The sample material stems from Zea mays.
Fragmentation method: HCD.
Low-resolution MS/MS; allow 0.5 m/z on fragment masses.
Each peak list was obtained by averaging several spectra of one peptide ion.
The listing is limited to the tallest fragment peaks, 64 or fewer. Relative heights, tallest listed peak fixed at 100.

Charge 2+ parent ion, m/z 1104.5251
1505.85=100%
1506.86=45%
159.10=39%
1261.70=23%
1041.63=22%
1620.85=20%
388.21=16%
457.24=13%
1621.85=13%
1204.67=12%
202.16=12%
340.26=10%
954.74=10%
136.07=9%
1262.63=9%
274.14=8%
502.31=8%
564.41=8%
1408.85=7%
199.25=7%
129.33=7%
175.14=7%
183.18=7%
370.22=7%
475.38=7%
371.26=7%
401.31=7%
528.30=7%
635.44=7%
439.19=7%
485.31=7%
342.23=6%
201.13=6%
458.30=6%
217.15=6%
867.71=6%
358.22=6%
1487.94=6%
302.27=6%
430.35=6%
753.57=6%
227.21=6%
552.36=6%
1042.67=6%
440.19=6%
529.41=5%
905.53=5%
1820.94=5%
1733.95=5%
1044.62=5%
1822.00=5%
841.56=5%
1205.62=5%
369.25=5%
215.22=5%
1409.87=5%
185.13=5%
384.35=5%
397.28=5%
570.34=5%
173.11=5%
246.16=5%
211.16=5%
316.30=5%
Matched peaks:
y1 175.14
y3 401.31
y4 564.41
y5 635.44
y8 954.74
y9 1041.63
y10 1204.67
y11 1261.70
y12 1408.85
y13 1505.85
y13 2+ 753.57
y14 1620.85
y15 1733.95
y16 1820.94
b2 202.16
b3 388.21
b4 475.38
y3-NH3 384.35
y13-H2O 1487.94
b2-NH3 185.13
b3-H2O 370.22
b4-H2O 457.24
b5-H2O 570.34
Y immonium 136.07
W immonium 159.10
y9 isotope 1042.67
y10 isotope 1205.62
y11 isotope 1262.63
y12 isotope 1409.87
y13 isotope 1506.86
y14 isotope 1621.85
y16 isotope 1822.00
Leading candidate: NSWSIDPFGYSSTMAYLLR
P(correct): 99%
PTMs: none | Share of listed intensity explained: 70% | Bond coverage: 14 of 18